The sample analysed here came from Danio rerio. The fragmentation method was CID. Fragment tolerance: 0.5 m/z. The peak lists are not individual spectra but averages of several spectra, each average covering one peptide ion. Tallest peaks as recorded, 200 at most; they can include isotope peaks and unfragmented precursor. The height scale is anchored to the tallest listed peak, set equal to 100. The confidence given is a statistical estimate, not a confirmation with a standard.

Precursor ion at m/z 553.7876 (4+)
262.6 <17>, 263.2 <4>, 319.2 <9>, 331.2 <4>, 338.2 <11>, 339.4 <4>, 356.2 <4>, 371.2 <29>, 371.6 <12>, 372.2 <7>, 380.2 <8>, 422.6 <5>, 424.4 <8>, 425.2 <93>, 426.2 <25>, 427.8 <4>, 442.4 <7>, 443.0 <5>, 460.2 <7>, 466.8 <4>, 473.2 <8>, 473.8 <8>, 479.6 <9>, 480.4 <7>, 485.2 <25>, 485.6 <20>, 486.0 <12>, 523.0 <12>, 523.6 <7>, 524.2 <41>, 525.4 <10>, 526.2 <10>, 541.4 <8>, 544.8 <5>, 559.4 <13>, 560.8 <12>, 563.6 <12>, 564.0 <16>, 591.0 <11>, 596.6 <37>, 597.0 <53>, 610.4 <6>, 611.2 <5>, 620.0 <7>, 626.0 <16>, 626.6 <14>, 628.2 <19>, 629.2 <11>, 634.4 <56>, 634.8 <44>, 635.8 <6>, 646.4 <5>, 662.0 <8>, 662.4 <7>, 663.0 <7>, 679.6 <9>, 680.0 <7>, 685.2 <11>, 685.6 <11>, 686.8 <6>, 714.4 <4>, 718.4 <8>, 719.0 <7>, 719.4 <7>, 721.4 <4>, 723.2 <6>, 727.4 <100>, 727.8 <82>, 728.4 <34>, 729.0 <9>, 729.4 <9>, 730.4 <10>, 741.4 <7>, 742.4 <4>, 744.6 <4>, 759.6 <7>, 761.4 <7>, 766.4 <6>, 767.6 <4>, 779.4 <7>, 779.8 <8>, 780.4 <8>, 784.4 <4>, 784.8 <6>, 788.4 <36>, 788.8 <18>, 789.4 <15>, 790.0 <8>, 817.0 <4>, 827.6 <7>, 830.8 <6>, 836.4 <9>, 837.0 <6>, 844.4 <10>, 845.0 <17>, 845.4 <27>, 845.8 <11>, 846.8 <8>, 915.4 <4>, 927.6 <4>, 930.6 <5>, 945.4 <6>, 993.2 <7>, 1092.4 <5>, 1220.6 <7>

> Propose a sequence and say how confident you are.
#1 SAATEVSLWFKPEELVSYR 99%

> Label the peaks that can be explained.
338.2 = y2 | 425.2 = y3 | 524.2 = y4 | 262.6 = y4++ | 319.2 = y5++ | 766.4 = y6 | 560.8 = y9++ | 634.4 = y10++ | 727.4 = y11++ | 485.6 = y11+++ | 827.6 = y13++ | 685.6 = y17+++ | 331.2 = b4 | 460.2 = b5 | 559.4 = b6 | 646.4 = b7 | 945.4 = b9 | 473.2 = b9++ | 1092.4 = b10 | 1220.6 = b11 | 788.4 = b14++ | 845.4 = b15++ | 741.4 = b8-H2O | 628.2 = b7-H2O or y15+++ | 426.2 = y3 iso1 | 742.4 = b8-H2O iso1

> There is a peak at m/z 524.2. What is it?
The peak at m/z 524.2 is the ion y4, which here means the last 4 residues (VSYR), charge 1+.

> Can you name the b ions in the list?
b4, b5, b6, b7, b9, b10, b11, b14 and b15.

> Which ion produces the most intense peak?
The annotation at m/z 727.4 is y11++, which stands for the last 11 residues (WFKPEELVSYR), charge 2+.